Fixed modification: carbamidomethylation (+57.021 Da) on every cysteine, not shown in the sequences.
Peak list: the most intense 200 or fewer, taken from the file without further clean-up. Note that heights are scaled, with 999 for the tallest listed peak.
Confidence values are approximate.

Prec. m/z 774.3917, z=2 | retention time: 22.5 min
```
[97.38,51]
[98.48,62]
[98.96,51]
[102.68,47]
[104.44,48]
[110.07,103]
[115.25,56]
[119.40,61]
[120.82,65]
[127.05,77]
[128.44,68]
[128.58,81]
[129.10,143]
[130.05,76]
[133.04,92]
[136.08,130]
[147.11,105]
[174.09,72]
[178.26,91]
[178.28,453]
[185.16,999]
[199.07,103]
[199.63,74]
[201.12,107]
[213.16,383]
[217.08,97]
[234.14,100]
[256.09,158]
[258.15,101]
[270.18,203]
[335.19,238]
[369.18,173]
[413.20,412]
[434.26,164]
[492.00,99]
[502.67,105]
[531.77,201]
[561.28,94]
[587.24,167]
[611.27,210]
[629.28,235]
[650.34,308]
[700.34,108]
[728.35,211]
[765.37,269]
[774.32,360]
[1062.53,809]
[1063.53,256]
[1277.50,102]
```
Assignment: VLGSEPSLDSEVTSK (99%)
Modifications: none; Formula: C65H110N16O27; Share of listed intensity explained: 60%; Backbone bonds with an ion: 9 of 14; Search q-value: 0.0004; Protein's organism: Homo sapiens; Observed mass: 1546.769 Da; Termini: one end was not made by the enzyme; Order not shown by the fragments: V1-L2, S4-E5, P6-L8, S10-E11
Fragment matches:
- y1-H2O, 129.10
- y1, 147.11
- a2, 185.16
- internal-SE-H2O, 199.07
- internal-SL, 201.12
- b2, 213.16
- internal-SE, 217.08
- y2, 234.14
- internal-LGS, 258.15
- b3, 270.18
- y3, 335.19
- internal-PSLD, 413.20
- y4, 434.26
- y10²⁺, 531.77
- internal-PSLDSE, 629.28
- y6, 650.34
- y7, 765.37
- y10, 1062.53
- y10 isotope, 1063.53

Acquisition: The origin of the sample is Homo sapiens. Sample details: material: conditioned medium; strain: leader subpopulation. Protease used: trypsin. Note that the data were acquired on Thermo Orbitrap Fusion Lumos Tribrid with HCD fragmentation.